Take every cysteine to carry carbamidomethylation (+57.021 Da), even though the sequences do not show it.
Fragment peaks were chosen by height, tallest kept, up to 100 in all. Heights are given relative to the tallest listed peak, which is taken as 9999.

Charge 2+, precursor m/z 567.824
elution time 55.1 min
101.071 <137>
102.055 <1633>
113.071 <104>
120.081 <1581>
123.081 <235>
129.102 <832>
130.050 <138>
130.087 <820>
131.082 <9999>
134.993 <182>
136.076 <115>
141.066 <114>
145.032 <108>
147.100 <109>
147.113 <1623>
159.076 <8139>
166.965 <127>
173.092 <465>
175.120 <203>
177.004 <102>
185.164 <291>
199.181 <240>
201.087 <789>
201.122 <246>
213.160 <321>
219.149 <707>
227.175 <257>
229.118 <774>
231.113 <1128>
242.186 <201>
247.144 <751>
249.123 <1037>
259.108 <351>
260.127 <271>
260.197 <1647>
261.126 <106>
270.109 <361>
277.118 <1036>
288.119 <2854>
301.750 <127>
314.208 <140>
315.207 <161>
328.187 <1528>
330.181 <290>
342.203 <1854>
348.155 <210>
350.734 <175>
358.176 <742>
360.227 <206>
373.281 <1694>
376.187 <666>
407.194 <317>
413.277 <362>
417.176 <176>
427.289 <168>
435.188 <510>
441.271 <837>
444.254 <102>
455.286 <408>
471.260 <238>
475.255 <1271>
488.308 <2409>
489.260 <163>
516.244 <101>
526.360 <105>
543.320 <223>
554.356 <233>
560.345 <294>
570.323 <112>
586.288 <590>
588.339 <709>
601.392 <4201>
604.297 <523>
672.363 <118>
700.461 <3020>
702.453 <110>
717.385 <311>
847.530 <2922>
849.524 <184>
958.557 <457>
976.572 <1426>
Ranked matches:
  SAQ(deam)FVLDLLK 99%
PTMs: deamidation on Q3
Formula: C53H87N11O16
Calculated monoisotopic mass: 1133.6332 Da
Matched intensity: 85%
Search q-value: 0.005
Measured neutral mass: 1133.633 Da
Assigned peaks:
120.081 imm F
129.102 y(1)-H2O
130.087 y(1)-NH3
131.082 a(2)
141.066 b(2)-H2O
147.113 y(1)
159.076 b(2)
173.092 internal AQ(deam)-CO
185.164 internal VL-CO
199.181 internal LL-CO
201.087 internal AQ(deam)
201.122 internal LD-CO
213.160 internal VL
219.149 internal FV-CO
227.175 internal LL
229.118 internal LD
242.186 y(2)-H2O
247.144 internal FV
249.123 internal Q(deam)F-CO
260.127 a(3)
260.197 y(2)
270.109 b(3)-H2O
277.118 internal Q(deam)F
288.119 b(3)
328.187 internal VLD
342.203 internal LDL
348.155 internal AQ(deam)F
350.734 y(6)^2
360.227 internal FVL
373.281 y(3)
376.187 internal Q(deam)FV
407.194 a(4)
417.176 b(4)-H2O
435.188 b(4)
441.271 internal VLDL
455.286 internal LDLL
475.255 internal FVLD
488.308 y(4)
516.244 b(5)-H2O
601.392 y(5)
700.461 y(6)
847.530 y(7)
958.557 y(8)-H2O
976.572 y(8)

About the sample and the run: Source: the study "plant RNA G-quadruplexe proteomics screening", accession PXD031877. Sample source (organism): Arabidopsis thaliana. Conditions of this sample: material: 7-day-old seedling lysate. The protease here was trypsin. The experiment used Q Exactive HF-X as its mass spectrometer.